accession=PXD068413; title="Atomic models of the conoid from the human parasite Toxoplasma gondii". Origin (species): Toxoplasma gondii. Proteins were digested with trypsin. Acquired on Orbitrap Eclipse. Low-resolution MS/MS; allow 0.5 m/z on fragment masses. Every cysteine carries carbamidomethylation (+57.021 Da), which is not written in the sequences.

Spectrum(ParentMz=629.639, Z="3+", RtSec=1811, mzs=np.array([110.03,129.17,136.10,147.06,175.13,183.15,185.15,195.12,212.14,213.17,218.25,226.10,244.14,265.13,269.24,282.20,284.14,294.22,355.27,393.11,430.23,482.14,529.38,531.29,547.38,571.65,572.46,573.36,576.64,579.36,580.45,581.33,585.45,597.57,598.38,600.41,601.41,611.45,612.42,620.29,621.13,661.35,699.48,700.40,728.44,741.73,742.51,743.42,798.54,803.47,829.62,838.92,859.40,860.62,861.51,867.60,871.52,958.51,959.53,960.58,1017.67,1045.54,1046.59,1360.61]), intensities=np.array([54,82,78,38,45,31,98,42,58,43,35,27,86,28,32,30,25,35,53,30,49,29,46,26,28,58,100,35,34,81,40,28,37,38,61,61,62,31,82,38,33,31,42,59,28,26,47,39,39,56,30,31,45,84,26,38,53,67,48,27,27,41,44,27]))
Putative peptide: LVGEKDTGESEYPYTAK
How sure: confident, 99%
Other candidates: nothing close
Mods: none
Share of listed intensity explained: 25%
Bond coverage: 8 of 16
Protein match: Guanylate-binding protein (TGME49_310220, S8G3K6)
Observed mass: 1885.895 Da
Order not shown by the fragments: L1-K5, D6-E9, Y14-T15
What each peak is:
129.17: y1-18
136.10: immonium Y
147.06: y1
185.15: a2
218.25: y2
482.14: y4
579.36: y5
580.45: y5 13C
742.51: y6
871.52: y7
958.51: y8
959.53: y8 13C
1360.61: y12